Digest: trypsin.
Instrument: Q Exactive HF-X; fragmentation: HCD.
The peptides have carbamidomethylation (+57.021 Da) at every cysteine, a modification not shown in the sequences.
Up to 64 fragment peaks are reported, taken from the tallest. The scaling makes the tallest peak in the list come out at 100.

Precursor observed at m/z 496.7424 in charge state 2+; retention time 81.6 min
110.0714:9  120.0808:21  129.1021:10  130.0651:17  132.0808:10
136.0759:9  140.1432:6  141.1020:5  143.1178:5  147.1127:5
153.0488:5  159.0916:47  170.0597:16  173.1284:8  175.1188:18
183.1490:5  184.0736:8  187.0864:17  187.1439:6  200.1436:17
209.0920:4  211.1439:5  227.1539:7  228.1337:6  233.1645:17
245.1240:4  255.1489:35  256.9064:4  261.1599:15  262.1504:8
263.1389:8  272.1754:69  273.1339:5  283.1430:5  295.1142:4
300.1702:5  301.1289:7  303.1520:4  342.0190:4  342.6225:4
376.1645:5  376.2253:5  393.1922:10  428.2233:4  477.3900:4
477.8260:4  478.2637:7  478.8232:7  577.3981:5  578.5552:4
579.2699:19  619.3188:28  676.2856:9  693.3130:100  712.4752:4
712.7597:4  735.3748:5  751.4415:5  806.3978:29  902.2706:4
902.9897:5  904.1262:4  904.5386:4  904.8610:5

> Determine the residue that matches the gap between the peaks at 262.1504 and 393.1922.
Here the gap is 131.0418, a match for methionine (M) with its residue mass of 131.0405.

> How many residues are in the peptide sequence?
The peptide has 7 residues.

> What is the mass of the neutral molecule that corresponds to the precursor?
It comes to 991.470 Da, via (m/z − 1.00728) × 2.

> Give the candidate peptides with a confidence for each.
WINWMSR (confidence 0.99)

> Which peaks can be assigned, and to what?
mz,ion
159.09,immonium W
175.12,y1
228.13,int(IN)
245.12,y2-NH3
262.15,y2
272.18,a2
273.13,int(NW-CO)
300.17,b2
301.13,int(NW)
376.16,y3-NH3
393.19,y3
579.27,y4
676.29,y5-NH3
693.31,y5
806.40,y6

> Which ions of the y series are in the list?
y1, y2, y3, y4, y5 and y6.